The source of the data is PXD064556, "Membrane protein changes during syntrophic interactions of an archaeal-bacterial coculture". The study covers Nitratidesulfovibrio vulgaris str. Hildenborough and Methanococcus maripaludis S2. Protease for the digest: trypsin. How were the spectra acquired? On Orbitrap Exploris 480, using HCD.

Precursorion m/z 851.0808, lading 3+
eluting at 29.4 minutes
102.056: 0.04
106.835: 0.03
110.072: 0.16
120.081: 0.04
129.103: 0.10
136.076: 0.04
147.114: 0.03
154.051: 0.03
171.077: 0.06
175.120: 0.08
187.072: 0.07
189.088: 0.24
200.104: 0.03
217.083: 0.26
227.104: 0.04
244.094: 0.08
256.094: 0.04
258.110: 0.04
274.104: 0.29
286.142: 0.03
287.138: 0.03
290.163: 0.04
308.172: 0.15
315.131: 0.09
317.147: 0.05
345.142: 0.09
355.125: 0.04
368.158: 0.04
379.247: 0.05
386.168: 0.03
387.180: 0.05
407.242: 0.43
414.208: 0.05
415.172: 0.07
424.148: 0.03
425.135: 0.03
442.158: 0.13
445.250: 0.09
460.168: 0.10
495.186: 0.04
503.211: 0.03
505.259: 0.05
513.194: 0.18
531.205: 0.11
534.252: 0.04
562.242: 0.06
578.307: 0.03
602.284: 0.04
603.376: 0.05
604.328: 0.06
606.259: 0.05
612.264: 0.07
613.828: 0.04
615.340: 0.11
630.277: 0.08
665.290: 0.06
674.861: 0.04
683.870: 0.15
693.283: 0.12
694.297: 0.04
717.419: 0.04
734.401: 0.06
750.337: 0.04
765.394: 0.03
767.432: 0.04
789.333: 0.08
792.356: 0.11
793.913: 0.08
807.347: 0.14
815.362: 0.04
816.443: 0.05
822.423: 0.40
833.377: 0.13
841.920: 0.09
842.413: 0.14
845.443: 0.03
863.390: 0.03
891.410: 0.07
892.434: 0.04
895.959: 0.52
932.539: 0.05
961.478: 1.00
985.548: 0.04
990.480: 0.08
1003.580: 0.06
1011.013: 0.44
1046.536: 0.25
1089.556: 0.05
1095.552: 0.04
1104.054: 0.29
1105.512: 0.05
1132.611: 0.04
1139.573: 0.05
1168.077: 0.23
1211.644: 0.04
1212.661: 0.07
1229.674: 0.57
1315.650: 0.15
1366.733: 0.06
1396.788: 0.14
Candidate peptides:
#1 SEGADAVMFGGYHPEASKIVAQMR [99%]
Calculated mass: 2550.1995 Da
Explained intensity: 66%
Backbone bonds with an ion: 19 of 23
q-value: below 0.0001
From protein: High-affinity branched chain amino acid ABC transporter, periplasmic branched chain amino acid-binding protein (DVU_0547, Q72EN0)
Location: 218-241
Assignments:
| m/z | ion |
|---|---|
| 961.478 | y_17++ |
| 1229.674 | y_11 |
| 895.959 | y_16++ |
| 1011.013 | y_18++ |
| 822.423 | y_15++ |
| 1104.054 | y_20++ |
| 274.104 | b_3 |
| 217.083 | b_2 |
| 1046.536 | y_19++ |
| 189.088 | a_2 |
| 1168.077 | y_22++ |
| 513.194 | b_6-H2O |
| 110.072 | Imm-H |
| 683.870 | y_12++ |
| 442.158 | b_5-H2O |
| 615.340 | y_11++ |
| 531.205 | b_6 |
| 460.168 | b_5 |
| 345.142 | b_4 |
| 315.131 | int GADA |
| 175.120 | y_1 |
| 630.277 | b_7 |
| 793.913 | y_14++ |
| 244.094 | int GAD |
| 187.072 | int EG |
| 612.264 | b_7-H2O |
| 415.172 | int GGYH |
| 1003.580 | y_9 |
| 604.328 | y_5 |
| 1366.733 | y_12 |
| 1139.573 | y_21++ |
| 932.539 | y_8 |
| 317.147 | a_4 |
| 505.259 | y_4 |
| 120.081 | Imm-F |
| 602.284 | a_7 |
| 717.419 | y_6 |
| 674.861 | y_12-H2O++ |
| 136.076 | Imm-Y |
| 258.110 | int EGA |
| 256.094 | b_3-H2O |
| 102.056 | Imm-E |
| 227.104 | int PE |
| 1132.611 | y_10 |
| 503.211 | a_6 |
| 765.394 | y_13++ |
| 286.142 | int DAV |
| 200.104 | int AQ |